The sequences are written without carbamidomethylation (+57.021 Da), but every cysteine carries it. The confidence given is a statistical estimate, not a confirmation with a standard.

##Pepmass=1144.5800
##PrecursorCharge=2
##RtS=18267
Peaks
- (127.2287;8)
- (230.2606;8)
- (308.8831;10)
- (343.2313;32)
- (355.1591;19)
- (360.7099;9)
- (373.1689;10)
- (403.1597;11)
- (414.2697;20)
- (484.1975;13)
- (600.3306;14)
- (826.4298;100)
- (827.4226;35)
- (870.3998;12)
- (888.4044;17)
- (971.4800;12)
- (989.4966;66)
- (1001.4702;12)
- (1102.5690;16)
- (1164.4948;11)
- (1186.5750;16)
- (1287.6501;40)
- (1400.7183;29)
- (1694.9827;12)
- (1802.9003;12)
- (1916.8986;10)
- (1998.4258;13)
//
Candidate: DGTVLCELINALYPEGQ[Deamidated]APVK
Confidence: 99%
Modifications: deamidation on Q17
Calculated mass: 2287.1406 Da
Precursor mass error: +2.1 ppm
Explained intensity: 77%
Species: Homo sapiens
Order not shown by the fragments: D1-V4, C6-L8, N10-A11, P14-E15, G16-Q17, P19-K21
Explained peaks: 826.4298 is y8 | 989.4966 is y9 | 1287.6501 is y12 | 343.2313 is y3 | 1400.7183 is y13 | 414.2697 is y4 | 355.1591 is b4-H2O | 888.4044 is b8 | 1102.5690 is y10 | 1186.5750 is b11 | 600.3306 is y6 | 484.1975 is PEGQ[Deamidated]A internal | 1802.9003 is y16 | 971.4800 is y9-H2O | 870.3998 is b8-H2O | 403.1597 is LCE internal | 373.1689 is b4

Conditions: Sampled organism(s): Homo sapiens. The sample: fraction: 05. Enzyme: trypsin. The experiment used HCD for fragmentation.